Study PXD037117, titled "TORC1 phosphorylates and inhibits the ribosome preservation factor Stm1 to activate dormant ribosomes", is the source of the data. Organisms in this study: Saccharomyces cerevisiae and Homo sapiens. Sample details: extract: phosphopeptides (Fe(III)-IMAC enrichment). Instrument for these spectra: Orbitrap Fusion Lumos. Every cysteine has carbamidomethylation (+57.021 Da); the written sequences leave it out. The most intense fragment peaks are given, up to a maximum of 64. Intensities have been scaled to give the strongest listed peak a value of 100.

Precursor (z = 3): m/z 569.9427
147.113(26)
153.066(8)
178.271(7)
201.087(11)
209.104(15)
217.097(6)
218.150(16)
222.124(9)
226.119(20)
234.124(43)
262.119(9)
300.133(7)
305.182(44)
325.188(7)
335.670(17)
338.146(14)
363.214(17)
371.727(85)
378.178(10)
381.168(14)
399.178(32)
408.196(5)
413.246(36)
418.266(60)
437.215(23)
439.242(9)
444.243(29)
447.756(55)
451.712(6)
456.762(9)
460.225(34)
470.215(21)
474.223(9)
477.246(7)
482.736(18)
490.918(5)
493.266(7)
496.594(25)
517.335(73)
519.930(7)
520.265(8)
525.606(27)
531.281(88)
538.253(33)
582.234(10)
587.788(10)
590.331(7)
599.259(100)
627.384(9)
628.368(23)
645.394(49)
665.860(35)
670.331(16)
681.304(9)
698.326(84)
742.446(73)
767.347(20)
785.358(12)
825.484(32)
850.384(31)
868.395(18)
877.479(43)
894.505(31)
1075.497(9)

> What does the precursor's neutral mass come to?
First m/z − 1.00728, then × 3: 1706.806 Da.

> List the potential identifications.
{"NFHAEVST(+79.97)PQVLSAK": "strong"}

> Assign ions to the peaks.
{"y1": 147.113, "internal-AE": 201.087, "internal-HA": 209.104, "y2": 218.150, "internal-PQ": 226.119, "a2": 234.124, "b2": 262.119, "b5++": 300.133, "y3": 305.182, "internal-PQV": 325.188, "internal-HAE": 338.146, "y7-NH3++": 363.214, "y7++": 371.727, "b3-H2O": 381.168, "b3": 399.178, "y8-H3PO4++": 413.246, "y4": 418.266, "y12+++": 437.215, "y9-H3PO4++": 456.762, "b4": 470.215, "y5": 517.335, "b5-NH3": 582.234, "b5": 599.259, "y6-H2O": 627.384, "y6-NH3": 628.368, "y6": 645.394, "a6": 670.331, "b6-NH3": 681.304, "b6": 698.326, "y7": 742.446, "b7-H2O": 767.347, "b7": 785.358, "y8-H3PO4": 825.484, "b8-H3PO4": 868.395}